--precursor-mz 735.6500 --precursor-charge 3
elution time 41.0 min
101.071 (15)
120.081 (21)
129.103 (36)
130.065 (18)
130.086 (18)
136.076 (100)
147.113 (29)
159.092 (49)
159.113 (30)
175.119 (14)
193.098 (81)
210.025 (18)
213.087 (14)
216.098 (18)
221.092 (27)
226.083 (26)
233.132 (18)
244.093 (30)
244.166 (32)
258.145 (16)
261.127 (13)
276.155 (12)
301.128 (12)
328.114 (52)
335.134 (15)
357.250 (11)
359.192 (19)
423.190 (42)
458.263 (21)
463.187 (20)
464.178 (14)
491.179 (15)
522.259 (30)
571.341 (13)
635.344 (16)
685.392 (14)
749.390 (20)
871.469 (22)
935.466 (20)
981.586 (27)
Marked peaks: 147.113 (y1) | 276.155 (y2) | 423.190 (y3) | 522.259 (y4) | 635.344 (y5) | 749.390 (y6) | 935.466 (y7) | 221.092 (b2) | 335.134 (b3) | 464.178 (b4) | 129.103 (y1-H2O) | 130.086 (y1-NH3) | 258.145 (y2-H2O) | 359.192 (y3-CH4SO) | 458.263 (y4-CH4SO) | 571.341 (y5-CH4SO) | 685.392 (y6-CH4SO) | 871.469 (y7-CH4SO) | 193.098 (a2) | 213.087 (int. PD) | 216.098 (int. NE-CO) | 226.083 (int. NE-H2O) | 244.093 (int. NE) | 301.128 (int. WN) | 328.114 (int. PDD) | 491.179 (int. PDDY) | 101.071 (imm(Q)) | 136.076 (imm(Y)) | 159.092 (imm(W))
Candidate sequences:
1. GYNEPDDYSTQWNLVM(ox)EK | 99%
Modified residues: oxidation on M16; Precursor error: -3.9 ppm; Share of listed intensity explained: 78%; Source protein: Tetraspanin-16 (TSPAN16, Q9UKR8); Organism: Homo sapiens; Observed mass: 2203.928 Da; Residues whose order the peaks leave open: G1-Y2, P5-Q11

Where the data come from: organism=Homo sapiens. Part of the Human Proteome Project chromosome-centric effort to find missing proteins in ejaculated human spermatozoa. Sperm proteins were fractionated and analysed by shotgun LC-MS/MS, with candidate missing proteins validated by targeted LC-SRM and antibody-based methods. Experimental condition: material: ejaculated spermatozoa. Protease used: trypsin. Fragmentation = HCD.